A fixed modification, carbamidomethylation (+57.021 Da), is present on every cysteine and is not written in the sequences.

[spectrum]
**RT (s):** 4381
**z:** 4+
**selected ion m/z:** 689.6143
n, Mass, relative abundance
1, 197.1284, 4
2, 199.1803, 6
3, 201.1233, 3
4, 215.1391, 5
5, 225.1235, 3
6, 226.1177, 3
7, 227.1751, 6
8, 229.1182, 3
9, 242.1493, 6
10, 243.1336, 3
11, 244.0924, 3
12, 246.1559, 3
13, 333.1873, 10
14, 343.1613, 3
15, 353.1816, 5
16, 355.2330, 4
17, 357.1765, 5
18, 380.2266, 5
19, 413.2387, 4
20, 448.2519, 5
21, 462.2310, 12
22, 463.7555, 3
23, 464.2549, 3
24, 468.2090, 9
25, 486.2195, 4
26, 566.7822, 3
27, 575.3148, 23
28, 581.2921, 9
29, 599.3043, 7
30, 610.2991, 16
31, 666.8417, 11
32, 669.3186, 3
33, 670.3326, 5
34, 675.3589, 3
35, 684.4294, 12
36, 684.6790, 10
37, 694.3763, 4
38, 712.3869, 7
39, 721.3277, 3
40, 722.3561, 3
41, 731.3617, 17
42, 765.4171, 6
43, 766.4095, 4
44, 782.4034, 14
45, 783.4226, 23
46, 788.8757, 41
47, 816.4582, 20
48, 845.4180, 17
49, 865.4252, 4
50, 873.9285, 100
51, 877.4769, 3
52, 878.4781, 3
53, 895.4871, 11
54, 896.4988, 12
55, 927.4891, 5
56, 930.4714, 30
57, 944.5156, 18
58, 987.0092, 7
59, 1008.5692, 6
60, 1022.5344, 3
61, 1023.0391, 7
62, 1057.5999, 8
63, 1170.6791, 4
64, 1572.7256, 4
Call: ELQDIIAILGLDELSEEDRLTVDR - 0.99
Calculated monoisotopic mass: 2754.4287 Da; Precursor mass error: -0.2 ppm; Explained intensity: 64%; Bonds covered: 14 of 23; Taxon: Synechocystis sp.; Measured neutral mass: 2754.428 Da; Stretches of unproven order: E1-L2, Q3-D4, E16-D18, R19-R24
Peak assignments:
199.1803  internal II-CO
201.1233  internal LS
215.1391  a2
225.1235  b2-H2O
227.1751  internal II
229.1182  internal DI
242.1493  internal LQ
243.1336  b2
244.0924  internal QD
353.1816  b3-H2O
355.2330  internal AILG
357.1765  internal LQD
380.2266  y6(2+)
413.2387  internal DIIA
468.2090  b4-H2O
486.2195  b4
566.7822  y9(2+)
581.2921  b5-H2O
599.3043  b5
610.2991  y10(2+)
666.8417  y11(2+)
694.3763  b6-H2O
712.3869  b6
722.3561  y12-H2O(2+)
731.3617  y12(2+)
765.4171  b7-H2O
783.4226  b7
788.8757  y13(2+)
845.4180  y14(2+)
873.9285  y15(2+)
930.4714  y16(2+)
987.0092  y17(2+)
1022.5344  y18(2+)
1023.0391  y18(2+) isotope

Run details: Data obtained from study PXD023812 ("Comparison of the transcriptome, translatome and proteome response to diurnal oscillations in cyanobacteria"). In terms of species, the sample is from Synechocystis sp. PCC 6803 substr. GT-I. Protein digestion was performed with trypsin. Note that the data were acquired on Q Exactive HF with HCD fragmentation.